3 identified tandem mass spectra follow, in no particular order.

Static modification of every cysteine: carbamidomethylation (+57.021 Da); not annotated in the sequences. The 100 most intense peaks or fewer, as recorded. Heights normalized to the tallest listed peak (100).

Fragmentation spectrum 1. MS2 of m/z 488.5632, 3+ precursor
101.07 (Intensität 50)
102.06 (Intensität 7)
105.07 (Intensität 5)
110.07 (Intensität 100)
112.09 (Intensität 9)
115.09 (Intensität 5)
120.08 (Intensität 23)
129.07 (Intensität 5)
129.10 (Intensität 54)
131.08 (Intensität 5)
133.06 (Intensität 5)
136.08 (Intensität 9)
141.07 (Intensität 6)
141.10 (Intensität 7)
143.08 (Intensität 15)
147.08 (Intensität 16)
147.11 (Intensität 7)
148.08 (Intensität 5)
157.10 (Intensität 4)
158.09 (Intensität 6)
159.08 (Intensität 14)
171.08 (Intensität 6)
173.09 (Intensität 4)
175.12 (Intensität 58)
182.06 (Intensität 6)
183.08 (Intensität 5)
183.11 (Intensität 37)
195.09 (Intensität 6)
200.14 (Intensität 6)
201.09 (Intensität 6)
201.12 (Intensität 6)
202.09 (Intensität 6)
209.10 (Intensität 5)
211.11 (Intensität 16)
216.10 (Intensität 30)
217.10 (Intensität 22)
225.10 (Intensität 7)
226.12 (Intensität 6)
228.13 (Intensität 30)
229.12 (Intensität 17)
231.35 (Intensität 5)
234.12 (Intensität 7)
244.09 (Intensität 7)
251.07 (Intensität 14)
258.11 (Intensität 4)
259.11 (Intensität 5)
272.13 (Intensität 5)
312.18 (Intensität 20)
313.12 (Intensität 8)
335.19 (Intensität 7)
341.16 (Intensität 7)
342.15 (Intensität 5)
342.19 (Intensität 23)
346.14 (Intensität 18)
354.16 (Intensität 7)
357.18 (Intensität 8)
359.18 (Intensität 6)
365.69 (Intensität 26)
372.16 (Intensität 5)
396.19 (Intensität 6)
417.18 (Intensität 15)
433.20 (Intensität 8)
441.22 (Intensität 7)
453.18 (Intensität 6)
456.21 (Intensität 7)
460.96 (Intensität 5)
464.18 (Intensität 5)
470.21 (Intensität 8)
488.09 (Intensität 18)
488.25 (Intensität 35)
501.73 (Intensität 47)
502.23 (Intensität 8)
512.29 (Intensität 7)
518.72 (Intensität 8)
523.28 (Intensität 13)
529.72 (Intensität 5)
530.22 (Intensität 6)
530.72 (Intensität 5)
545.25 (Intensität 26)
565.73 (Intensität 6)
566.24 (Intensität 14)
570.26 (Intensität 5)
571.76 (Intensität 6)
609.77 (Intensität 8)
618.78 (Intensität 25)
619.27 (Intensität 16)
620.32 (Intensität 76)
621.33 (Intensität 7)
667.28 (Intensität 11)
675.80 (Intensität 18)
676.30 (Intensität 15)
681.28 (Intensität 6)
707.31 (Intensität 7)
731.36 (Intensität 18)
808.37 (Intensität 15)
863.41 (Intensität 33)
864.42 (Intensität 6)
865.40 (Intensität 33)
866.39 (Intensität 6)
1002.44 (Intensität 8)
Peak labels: y1 175.12; y2 312.18; y3 441.22; y4 570.26; y5 707.31; y5 2+ 354.16; y6 808.37; y7 865.40; y7 2+ 433.20; y8 1002.44; y8 2+ 501.73; y9 2+ 545.25; y10 2+ 618.78; y11 2+ 675.80; b2 228.13; y1-NH3 158.09; y10-H2O 2+ 609.77; y11-NH3 2+ 667.28; b2-NH3 211.11; a2 200.14; imm. E 102.06; imm. H 110.07; imm. R-NH3 112.09; imm. F 120.08; y8 2+ isotope 502.23; y11 2+ isotope 676.30
Putative IDs:
- LNFSHGTHEEHR | 0.99

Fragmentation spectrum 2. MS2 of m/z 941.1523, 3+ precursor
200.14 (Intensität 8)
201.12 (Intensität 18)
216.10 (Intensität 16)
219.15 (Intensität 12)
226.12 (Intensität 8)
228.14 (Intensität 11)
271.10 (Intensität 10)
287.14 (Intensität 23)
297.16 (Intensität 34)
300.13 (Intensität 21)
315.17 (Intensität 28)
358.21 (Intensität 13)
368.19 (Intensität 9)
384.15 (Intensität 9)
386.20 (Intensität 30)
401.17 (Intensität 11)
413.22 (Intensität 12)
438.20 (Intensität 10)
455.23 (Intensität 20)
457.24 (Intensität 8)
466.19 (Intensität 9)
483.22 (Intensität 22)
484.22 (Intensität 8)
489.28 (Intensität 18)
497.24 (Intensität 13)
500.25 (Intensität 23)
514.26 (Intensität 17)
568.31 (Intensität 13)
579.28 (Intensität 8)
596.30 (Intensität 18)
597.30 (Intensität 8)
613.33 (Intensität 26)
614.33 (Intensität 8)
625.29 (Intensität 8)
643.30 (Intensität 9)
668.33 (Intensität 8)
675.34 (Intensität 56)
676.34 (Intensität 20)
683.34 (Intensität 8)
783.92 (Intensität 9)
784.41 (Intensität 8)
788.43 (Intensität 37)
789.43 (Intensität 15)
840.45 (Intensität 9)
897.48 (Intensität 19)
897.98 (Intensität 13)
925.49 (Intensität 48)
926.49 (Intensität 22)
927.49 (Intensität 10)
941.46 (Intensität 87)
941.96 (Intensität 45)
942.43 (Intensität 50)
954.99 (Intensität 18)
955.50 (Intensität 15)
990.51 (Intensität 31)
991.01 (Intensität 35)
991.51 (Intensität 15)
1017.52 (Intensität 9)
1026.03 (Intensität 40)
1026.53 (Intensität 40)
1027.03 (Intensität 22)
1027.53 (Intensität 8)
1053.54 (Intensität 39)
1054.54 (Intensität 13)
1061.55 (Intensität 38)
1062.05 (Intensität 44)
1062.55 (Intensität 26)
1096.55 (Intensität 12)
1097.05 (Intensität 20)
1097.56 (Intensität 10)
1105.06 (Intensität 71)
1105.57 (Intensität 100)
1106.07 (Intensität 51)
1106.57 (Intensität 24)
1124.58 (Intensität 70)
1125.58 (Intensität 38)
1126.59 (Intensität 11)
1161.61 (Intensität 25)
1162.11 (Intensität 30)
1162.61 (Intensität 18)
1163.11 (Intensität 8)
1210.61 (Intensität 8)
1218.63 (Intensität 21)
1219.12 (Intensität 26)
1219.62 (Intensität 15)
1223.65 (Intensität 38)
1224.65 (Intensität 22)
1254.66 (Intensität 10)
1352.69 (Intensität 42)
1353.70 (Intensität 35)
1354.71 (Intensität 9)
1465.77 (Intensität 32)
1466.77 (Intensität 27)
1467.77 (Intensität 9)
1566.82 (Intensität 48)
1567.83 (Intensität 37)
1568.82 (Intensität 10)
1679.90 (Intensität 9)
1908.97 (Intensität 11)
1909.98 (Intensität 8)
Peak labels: y4 489.28; y6 675.34; y7 788.43; y8 925.49; y9 1053.54; y10 1124.58; y11 1223.65; y12 1352.69; y13 1465.77; y14 1566.82; y14 2+ 783.92; y15 1679.90; y16 2+ 897.48; y17 1908.97; y17 2+ 954.99; y18 2+ 990.51; y19 2+ 1026.03; y20 2+ 1061.55; y21 2+ 1105.06; y22 2+ 1161.61; y23 2+ 1218.63; b2 201.12; b3 315.17; b4 386.20; b5 500.25; b6 613.33; b20 2+ 1017.52; y3-NH3 358.21; y12-NH3 2+ 668.33; y21-NH3 2+ 1096.55; b3-H2O 297.16; b4-H2O 368.19; b5-NH3 483.22; b6-NH3 596.30; b7-NH3 683.34; int. NL-CO 200.14; int. TN 216.10; int. NL 228.14; int. TNA 287.14; int. NAN 300.13; int. TNAN 401.17; int. NANL 413.22; b5-NH3 isotope 484.22; b6-NH3 isotope 597.30; b6 isotope 614.33; y6 isotope 676.34; y14 2+ isotope 784.41; y7 isotope 789.43; y16 2+ isotope 897.98; y8 isotope 926.49; y8 2nd isotope 927.49; y17 2+ isotope 955.50; y18 2+ isotope 991.01; y18 2+ 2nd isotope 991.51; y19 2+ isotope 1026.53; y19 2+ 2nd isotope 1027.03; y19 2+ 3rd isotope 1027.53; y9 isotope 1054.54; y20 2+ isotope 1062.05; y20 2+ 2nd isotope 1062.55; y21-NH3 2+ isotope 1097.05; y21-NH3 2+ 2nd isotope 1097.56; y21 2+ isotope 1105.57; y21 2+ 2nd isotope 1106.07; y21 2+ 3rd isotope 1106.57; y10 isotope 1125.58; y10 2nd isotope 1126.59; y22 2+ isotope 1162.11; y22 2+ 2nd isotope 1162.61; y22 2+ 3rd isotope 1163.11; y23 2+ isotope 1219.12; y23 2+ 2nd isotope 1219.62; y11 isotope 1224.65; y12 isotope 1353.70; y12 2nd isotope 1354.71; y13 isotope 1466.77; y13 2nd isotope 1467.77; y14 isotope 1567.83; y14 2nd isotope 1568.82; y17 isotope 1909.98
Putative IDs:
- VTNANLSAAADNLTLEVAQHLGENTVR | 0.99
Protein: ATP synthase subunit beta (atpD, Q1CX36)
Organism: Myxococcus xanthus

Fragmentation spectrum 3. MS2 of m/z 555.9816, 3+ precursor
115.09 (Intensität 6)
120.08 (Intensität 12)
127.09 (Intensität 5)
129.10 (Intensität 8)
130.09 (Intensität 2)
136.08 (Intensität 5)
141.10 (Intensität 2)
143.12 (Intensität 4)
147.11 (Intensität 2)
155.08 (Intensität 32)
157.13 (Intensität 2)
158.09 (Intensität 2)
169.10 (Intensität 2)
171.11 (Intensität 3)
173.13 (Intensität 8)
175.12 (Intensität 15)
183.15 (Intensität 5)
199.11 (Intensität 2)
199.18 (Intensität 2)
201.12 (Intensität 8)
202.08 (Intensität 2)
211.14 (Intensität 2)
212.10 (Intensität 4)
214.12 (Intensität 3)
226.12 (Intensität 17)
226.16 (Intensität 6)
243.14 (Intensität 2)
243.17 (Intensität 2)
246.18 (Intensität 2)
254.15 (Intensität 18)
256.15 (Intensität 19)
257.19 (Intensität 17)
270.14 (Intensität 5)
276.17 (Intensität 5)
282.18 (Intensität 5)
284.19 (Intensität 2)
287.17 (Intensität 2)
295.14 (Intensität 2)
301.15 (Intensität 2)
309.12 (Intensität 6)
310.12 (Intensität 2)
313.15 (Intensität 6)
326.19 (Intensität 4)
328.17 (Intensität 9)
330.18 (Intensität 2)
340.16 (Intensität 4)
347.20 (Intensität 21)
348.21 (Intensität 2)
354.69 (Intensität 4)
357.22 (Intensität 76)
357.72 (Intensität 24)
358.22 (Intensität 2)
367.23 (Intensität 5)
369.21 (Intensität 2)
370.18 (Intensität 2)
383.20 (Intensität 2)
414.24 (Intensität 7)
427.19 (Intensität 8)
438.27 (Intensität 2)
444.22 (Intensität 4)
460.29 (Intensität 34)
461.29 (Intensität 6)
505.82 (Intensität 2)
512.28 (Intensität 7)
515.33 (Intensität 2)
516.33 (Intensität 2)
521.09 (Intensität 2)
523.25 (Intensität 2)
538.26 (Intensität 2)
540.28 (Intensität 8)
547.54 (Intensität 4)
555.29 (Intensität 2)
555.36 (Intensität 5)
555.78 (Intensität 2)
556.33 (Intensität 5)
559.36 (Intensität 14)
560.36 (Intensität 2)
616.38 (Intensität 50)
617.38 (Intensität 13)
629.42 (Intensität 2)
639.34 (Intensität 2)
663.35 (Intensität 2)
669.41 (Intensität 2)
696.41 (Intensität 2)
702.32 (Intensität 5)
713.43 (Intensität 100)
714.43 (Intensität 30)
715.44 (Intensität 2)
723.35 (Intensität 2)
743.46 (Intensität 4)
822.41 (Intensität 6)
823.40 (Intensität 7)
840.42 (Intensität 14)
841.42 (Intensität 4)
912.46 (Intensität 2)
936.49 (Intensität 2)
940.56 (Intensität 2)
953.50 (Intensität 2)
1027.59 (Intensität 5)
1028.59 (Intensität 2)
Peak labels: y1 175.12; y2 276.17; y3 347.20; y4 460.29; y5 559.36; y6 616.38; y7 713.43; y7 2+ 357.22; y10 940.56; y11 1027.59; b2 201.12; b4 414.24; b6 639.34; b9 840.42; b10 953.50; y1-NH3 158.09; y3-NH3 330.18; y7-NH3 696.41; b3-H2O 282.18; b9-H2O 822.41; b9-NH3 823.40; b10-NH3 936.49; a2 173.13; int. PG-CO 127.09; int. GL-CO 143.12; int. PG 155.08; int. GL 171.11; int. LP-CO 183.15; int. SGG 202.08; int. LP 211.14; int. NP 212.10; int. VN 214.12; int. PQ 226.12; int. PGV 254.15; int. PQS-H2O 295.14; int. SVN 301.15; int. PQS 313.15; int. NPQ 340.16; int. LPGV 367.23; int. NPQS 427.19; int. PGVLA 438.27; int. PQSGGL 540.28; y3 isotope 348.21; y7 2+ isotope 357.72; y7 2+ 2nd isotope 358.22; y4 isotope 461.29; y5 isotope 560.36; y6 isotope 617.38; y7 isotope 714.43; y7 2nd isotope 715.44; b9 isotope 841.42; y11 isotope 1028.59
Putative IDs:
- LSVNPQSGGLPGVLATR | 0.90

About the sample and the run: The biological source of the sample is Myxococcus xanthus DK 1622. Protease: trypsin. The mass spectrometer used for acquisition was Q Exactive.